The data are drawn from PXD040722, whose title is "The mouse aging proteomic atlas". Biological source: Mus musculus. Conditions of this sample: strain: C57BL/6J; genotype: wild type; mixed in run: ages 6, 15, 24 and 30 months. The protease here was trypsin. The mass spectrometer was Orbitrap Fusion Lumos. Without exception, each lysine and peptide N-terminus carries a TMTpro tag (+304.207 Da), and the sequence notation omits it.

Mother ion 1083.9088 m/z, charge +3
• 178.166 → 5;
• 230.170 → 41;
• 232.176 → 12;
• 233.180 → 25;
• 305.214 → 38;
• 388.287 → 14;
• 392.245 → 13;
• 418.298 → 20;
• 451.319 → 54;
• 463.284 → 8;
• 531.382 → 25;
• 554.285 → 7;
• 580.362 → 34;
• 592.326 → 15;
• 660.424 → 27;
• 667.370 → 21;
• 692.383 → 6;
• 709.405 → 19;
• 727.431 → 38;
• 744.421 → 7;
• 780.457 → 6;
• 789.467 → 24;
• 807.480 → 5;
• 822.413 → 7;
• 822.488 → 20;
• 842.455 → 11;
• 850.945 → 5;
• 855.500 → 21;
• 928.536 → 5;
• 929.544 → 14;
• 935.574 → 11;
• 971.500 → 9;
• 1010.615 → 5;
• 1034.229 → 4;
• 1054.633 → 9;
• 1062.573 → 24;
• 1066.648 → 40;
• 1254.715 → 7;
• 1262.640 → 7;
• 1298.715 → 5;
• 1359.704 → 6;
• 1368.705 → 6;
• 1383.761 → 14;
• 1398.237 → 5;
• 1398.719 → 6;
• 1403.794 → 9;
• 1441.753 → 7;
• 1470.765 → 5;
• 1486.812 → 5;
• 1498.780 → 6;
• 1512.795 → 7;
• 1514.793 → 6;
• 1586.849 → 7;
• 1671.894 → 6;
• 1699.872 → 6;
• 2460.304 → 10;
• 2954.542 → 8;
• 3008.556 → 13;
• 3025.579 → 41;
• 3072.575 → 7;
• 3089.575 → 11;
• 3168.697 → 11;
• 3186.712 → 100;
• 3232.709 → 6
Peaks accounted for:
- tag ion, 305.214
- b1, 392.245
- y1, 451.319
- b2, 463.284
- y2, 580.362
- b3, 592.326
- b7^2+, 692.383
- y3, 727.431
- b5, 822.413
- y4, 842.455
- y5, 971.500
- parent-CH4SO^3+, 1062.573
- b6, 1254.715
- b7, 1383.761
- y6, 1403.794
- a8, 1486.812
- b8, 1514.793
- a10, 1671.894
- b10, 1699.872
Peptide matches:
#1 SAETEKEMANM(+15.99)KEDFEK, highly likely, 90%
#2 SAETEKEM(+15.99)ANMKEDFEK, less likely, 5%
The site of the modification is ambiguous.
Modifications: oxidation on M11
Chemical formula: C115[13C]28H233N25[15N]8O46S2
Calculated monoisotopic mass: 3248.7051 Da
Mass error: -0.2 ppm
Explained intensity: 32%
Bond coverage: 14 of 16
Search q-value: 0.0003
Protein match: Myosin-4 (Myh4, Q5SX39)
Taxon: Mus musculus
Measured neutral mass: 3248.705 Da
Residues whose order the peaks leave open: T4-E5, A9-N10